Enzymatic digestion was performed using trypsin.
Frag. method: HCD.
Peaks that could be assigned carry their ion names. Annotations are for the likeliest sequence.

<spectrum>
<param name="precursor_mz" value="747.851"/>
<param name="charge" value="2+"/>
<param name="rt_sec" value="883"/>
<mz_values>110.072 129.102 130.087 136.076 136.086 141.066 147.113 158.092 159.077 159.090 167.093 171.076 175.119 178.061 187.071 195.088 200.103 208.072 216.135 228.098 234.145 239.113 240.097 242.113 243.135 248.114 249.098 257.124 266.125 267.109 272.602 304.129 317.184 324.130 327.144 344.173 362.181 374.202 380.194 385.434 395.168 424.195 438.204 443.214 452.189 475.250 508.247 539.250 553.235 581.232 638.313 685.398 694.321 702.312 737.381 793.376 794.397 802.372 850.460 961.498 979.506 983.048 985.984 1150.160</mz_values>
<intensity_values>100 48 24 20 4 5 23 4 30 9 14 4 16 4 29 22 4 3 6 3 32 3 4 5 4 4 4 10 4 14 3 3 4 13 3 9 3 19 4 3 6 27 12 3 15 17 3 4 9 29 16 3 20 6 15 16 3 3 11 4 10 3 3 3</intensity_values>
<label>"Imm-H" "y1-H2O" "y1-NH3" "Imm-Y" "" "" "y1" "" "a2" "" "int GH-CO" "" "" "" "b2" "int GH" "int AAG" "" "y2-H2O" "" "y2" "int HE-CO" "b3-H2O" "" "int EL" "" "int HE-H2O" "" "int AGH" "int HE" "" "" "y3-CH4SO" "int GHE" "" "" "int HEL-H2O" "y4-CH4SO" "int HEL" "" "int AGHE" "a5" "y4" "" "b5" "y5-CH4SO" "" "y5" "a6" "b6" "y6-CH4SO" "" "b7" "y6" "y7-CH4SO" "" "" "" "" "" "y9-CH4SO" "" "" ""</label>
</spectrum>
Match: DAAGHELVYTGM[Oxidation]SK
Posterior probability: 0.99
Runners-up: none
Elemental formula: C63H99N17O23S
Theoretical neutral mass: 1493.6820 Da
Cleavages seen: 9 of 13
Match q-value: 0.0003
Precursor neutral mass: 1493.687 Da
Stretches of unproven order: D1-A2, A3-H5, G11-M12